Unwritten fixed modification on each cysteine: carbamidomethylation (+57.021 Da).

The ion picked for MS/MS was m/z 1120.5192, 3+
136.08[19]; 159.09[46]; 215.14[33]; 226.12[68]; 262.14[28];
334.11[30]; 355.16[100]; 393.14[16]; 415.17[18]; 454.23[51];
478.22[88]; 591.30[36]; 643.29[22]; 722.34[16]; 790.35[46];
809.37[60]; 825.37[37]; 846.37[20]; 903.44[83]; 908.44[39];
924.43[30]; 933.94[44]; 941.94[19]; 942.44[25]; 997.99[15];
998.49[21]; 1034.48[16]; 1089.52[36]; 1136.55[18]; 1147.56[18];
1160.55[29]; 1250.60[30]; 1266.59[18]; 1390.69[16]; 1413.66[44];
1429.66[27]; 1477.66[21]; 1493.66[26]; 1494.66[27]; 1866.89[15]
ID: YNHLDFIWAM(+15.99)DAPQEVYNDIVSMISEDK - 0.99
Modifications: oxidation on M10
Molecular formula: C150H219N35O49S2
Error: +5.8 ppm
Bond coverage: 16 of 27
Organism: Homo sapiens
Assigned peaks: 136.08 is imm(Y), 159.09 is imm(W), 226.12 is int. PQ, 262.14 is y2, 334.11 is int. AM(+15.99)D, 355.16 is int. PQE, 393.14 is int. YND, 415.17 is b3, 454.23 is int. PQEV, 478.22 is y4, 591.30 is y5, 643.29 is b5, 722.34 is y6, 790.35 is b6, 809.37 is y7, 903.44 is b7, 908.44 is y8, 933.94 is y16++, 1089.52 is b8, 1136.55 is y10, 1160.55 is b9, 1250.60 is y11, 1413.66 is y12, 1429.66 is b12-CH4SO, 1493.66 is b12, 1494.66 is b12 iso1, 1866.89 is y16

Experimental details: This one is from Homo sapiens. Fragmentation type: HCD.